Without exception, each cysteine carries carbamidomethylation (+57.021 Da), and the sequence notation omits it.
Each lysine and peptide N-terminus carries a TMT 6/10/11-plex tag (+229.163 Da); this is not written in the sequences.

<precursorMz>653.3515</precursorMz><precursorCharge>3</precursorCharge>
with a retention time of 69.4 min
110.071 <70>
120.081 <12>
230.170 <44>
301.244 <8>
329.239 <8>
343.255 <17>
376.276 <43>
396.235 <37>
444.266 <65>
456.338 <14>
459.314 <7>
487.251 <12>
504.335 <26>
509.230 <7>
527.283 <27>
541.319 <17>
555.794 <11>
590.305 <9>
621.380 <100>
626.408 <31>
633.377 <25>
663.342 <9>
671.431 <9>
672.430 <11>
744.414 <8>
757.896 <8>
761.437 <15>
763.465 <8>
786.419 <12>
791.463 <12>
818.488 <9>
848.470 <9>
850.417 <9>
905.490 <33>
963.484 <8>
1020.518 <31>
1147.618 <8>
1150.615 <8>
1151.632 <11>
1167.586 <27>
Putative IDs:
1) VDPLHFDGSQEQK (confident)
Elemental formula: C81[13C]8H138N20[15N]2O27 | Precursor error: +0.8 ppm | Bonds covered: 11 of 12 | Protein's organism: Felis catus | Observed mass: 1957.033 Da | Residues whose order the peaks leave open: L4-H5
Peak assignments:
376.276 → y1
504.335 → y2
633.377 → y3
761.437 → y4
848.470 → y5
905.490 → y6
1020.518 → y7
1167.586 → y8
757.896 → y11++
329.239 → b1
444.266 → b2
541.319 → b3
791.463 → b5
396.235 → b5++
527.283 → b7++
555.794 → b8++
663.342 → b10++
744.414 → y4-NH3
590.305 → b9-H2O++
301.244 → a1
763.465 → a5
110.071 → immonium H
120.081 → immonium F
230.170 → whole tag

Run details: organism=Felis catus. Sample details: material: kidney medulla. Protein digestion was performed with trypsin. These spectra were measured on Orbitrap Fusion Lumos.